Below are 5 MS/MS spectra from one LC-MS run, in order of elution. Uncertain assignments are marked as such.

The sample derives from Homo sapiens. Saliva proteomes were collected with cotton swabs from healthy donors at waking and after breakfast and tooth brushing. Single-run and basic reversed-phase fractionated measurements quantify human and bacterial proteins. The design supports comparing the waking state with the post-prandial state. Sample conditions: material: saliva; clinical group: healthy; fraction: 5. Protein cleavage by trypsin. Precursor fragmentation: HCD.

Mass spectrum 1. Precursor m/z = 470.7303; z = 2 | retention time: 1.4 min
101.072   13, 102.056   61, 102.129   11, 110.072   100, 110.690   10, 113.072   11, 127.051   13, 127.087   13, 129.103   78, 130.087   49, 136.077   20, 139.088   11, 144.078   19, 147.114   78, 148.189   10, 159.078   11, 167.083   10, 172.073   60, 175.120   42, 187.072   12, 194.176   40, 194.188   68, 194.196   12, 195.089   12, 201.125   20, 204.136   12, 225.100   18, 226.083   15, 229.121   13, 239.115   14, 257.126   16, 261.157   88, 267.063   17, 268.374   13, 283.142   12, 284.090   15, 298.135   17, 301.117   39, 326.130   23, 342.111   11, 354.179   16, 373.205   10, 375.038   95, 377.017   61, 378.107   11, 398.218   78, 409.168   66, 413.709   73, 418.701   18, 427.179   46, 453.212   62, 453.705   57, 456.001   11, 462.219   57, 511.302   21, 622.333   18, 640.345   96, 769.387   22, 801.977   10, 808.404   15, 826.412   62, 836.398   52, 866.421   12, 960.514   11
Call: NGEELHGGK (0.99)
Theoretical neutral mass: 939.4410 Da
Explained intensity: 52%
Bond coverage: 8 of 8
Protein's organism: Homo sapiens
Precursor neutral mass: 939.446 Da
Residues the ladder does not order: none
Ions assigned: 147.11 is y1 | 204.14 is y2 | 261.16 is y3 | 398.22 is y4 | 511.30 is y5 | 640.35 is y6 | 769.39 is y7 | 826.41 is y8 | 413.71 is y8(2+) | 172.07 is b2 | 301.12 is b3 | 129.10 is y1-18 | 130.09 is y1-17 | 622.33 is y6-18 | 808.40 is y8-18 | 284.09 is b3-17 | 144.08 is a2 | 462.22 is p-17(2+) | 159.08 is internal GE-28 | 187.07 is internal GE | 195.09 is internal HG | 102.06 is imm. E | 110.07 is imm. H

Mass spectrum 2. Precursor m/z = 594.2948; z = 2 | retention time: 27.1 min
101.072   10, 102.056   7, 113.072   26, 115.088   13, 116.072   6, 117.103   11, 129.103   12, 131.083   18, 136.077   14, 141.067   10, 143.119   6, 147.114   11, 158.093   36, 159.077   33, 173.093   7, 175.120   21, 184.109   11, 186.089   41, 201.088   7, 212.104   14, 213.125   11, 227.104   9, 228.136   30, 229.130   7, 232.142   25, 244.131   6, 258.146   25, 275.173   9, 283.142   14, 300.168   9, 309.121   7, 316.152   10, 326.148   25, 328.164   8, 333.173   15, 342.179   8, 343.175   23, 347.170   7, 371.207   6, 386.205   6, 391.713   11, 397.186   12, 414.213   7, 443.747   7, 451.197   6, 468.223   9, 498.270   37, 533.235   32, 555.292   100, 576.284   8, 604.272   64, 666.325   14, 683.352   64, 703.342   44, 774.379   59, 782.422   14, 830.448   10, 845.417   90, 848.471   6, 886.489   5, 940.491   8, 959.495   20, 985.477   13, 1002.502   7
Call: NAR[+0.9840]AAVAGEDGR (0.99)
Theoretical neutral mass: 1186.5691 Da
Explained intensity: 47%
Bond coverage: 9 of 11
Precursor neutral mass: 1186.575 Da
Residues the ladder does not order: N1-A2, G8-E9
Ions assigned: 175.12 is y1 | 232.14 is y2 | 347.17 is y3 | 533.24 is y5 | 604.27 is y6 | 703.34 is y7 | 774.38 is y8 | 845.42 is y9 | 1002.50 is y10 | 186.09 is b2 | 343.18 is b3 | 414.21 is b4 | 985.48 is y10-17 | 326.15 is b3-17 | 397.19 is b4-17 | 468.22 is b5-17 | 158.09 is a2 | 228.14 is internal VAG | 229.13 is internal AR[+0.9840] | 300.17 is internal AR[+0.9840]A | 371.21 is internal AR[+0.9840]AA | 102.06 is imm. E

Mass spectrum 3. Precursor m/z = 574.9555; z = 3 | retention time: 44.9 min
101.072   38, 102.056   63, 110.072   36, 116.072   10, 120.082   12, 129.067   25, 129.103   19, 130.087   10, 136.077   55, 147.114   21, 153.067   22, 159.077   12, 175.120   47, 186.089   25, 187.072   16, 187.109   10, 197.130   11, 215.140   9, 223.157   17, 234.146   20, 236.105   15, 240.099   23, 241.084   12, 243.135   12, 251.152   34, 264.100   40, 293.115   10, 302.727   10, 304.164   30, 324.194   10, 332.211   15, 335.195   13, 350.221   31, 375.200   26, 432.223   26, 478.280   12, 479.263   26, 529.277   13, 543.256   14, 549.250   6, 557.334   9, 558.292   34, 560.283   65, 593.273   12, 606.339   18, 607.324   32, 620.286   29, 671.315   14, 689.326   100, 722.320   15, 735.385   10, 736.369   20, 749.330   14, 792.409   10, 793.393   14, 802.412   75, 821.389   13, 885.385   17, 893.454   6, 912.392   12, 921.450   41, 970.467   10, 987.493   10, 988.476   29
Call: HLVQQ[+0.9840]EGQLEQQER (0.40) / HLVQ[+0.9840]QEGQLEQQER (0.30) / HLVQQEGQ[+0.9840]LEQQER (0.25)
Positional isomers that this scan does not fully resolve.
Protein's organism: Homo sapiens
Precursor neutral mass: 1721.845 Da
Ions assigned under the best match: 175.12 is y1 | 304.16 is y2 | 432.22 is y3 | 560.28 is y4 | 689.33 is y5 | 802.41 is y6 | 987.49 is y8 | 251.15 is b2 | 350.22 is b3 | 478.28 is b4 | 607.32 is b5 | 736.37 is b6 | 793.39 is b7 | 921.45 is b8 | 543.26 is y4-17 | 671.32 is y5-18 | 970.47 is y8-17 | 332.21 is b3-18 | 223.16 is a2 | 893.45 is a8 | 159.08 is internal EG-28 | 186.09 is internal GQ | 187.07 is internal EG | 215.14 is internal LE-28 | 243.14 is internal LE | 101.07 is imm. Q | 102.06 is imm. E | 110.07 is imm. H

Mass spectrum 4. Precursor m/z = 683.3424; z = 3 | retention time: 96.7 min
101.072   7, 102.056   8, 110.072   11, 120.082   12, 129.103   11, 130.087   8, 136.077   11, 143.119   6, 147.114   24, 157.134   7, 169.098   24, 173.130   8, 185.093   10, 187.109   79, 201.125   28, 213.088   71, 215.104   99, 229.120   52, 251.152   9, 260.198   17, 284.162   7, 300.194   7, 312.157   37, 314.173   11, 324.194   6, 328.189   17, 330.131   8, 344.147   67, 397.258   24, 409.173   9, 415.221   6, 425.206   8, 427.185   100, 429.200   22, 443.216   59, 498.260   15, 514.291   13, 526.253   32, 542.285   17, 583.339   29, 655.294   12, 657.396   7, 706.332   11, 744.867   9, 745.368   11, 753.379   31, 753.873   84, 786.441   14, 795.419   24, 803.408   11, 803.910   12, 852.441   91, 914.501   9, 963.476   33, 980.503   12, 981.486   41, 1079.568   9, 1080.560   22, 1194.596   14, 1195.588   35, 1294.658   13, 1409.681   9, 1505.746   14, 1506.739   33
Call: VDIDVPDVDVQ[+0.9840]GPDWHLK (0.99)
Theoretical neutral mass: 2046.9898 Da
Explained intensity: 84%
Bond coverage: 15 of 17
Protein's organism: Homo sapiens
Precursor neutral mass: 2047.005 Da
Residues the ladder does not order: V1-D2, P13-D14
Ions assigned: 147.11 is y1 | 260.20 is y2 | 397.26 is y3 | 583.34 is y4 | 795.42 is y6 | 852.44 is y7 | 981.49 is y8 | 1080.56 is y9 | 1195.59 is y10 | 1294.66 is y11 | 1409.68 is y12 | 1506.74 is y13 | 753.87 is y13(2+) | 803.41 is y14(2+) | 215.10 is b2 | 328.19 is b3 | 443.22 is b4 | 542.29 is b5 | 129.10 is y1-18 | 130.09 is y1-17 | 963.48 is y8-18 | 744.87 is y13-18(2+) | 425.21 is b4-18 | 187.11 is a2 | 300.19 is a3 | 415.22 is a4 | 514.29 is a5 | 185.09 is internal PD-28 | 201.13 is internal DI-28 | 213.09 is internal PD | 229.12 is internal DI | 251.15 is internal HL | 312.16 is internal DVP | 314.17 is internal VDV | 330.13 is internal DVD | 344.15 is internal DID | 427.19 is internal DVPD | 429.20 is internal DVDV | 526.25 is internal PDVDV | 655.29 is internal PDVDVQ[+0.9840] | 110.07 is imm. H | 745.37 is y13-18(2+) isotope | 803.91 is y14(2+) isotope

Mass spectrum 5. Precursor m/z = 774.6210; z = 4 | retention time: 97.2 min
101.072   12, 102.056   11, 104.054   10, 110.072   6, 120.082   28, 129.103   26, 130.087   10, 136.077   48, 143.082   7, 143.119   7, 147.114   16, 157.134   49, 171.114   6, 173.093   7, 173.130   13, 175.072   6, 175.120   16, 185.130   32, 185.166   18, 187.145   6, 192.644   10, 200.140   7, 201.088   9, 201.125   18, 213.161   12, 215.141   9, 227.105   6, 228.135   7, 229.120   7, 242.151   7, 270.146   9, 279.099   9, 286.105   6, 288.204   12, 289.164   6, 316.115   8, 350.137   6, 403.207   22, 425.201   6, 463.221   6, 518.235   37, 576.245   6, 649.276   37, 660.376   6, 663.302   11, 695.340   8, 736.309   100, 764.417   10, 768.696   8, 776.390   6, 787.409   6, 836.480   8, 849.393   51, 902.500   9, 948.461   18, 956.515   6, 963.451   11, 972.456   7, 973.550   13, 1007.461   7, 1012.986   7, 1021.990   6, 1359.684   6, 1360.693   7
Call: [+43.0058]-VLYDAELSQMQTHVSDTSVVLSMDNNR (0.85)
Theoretical neutral mass: 3094.4336 Da
Explained intensity: 55%
Bond coverage: 9 of 26
Protein's organism: Homo sapiens
Precursor neutral mass: 3094.455 Da
Residues the ladder does not order: L2-V19
Ions assigned: 175.12 is y1 | 289.16 is y2 | 403.21 is y3 | 518.24 is y4 | 649.28 is y5 | 736.31 is y6 | 849.39 is y7 | 425.20 is y7(2+) | 948.46 is y8 | 143.08 is b1 | 972.46 is b17-18(2+) | 173.09 is internal AE-28 | 173.13 is internal LS-28 | 185.17 is internal VL-28 | 201.09 is internal AE | 201.13 is internal LS | 213.16 is internal VL | 279.10 is internal YD | 316.12 is internal DAE | 350.14 is internal YDA | 463.22 is internal LYDA | 101.07 is imm. Q | 102.06 is imm. E | 104.05 is imm. M | 110.07 is imm. H | 136.08 is imm. Y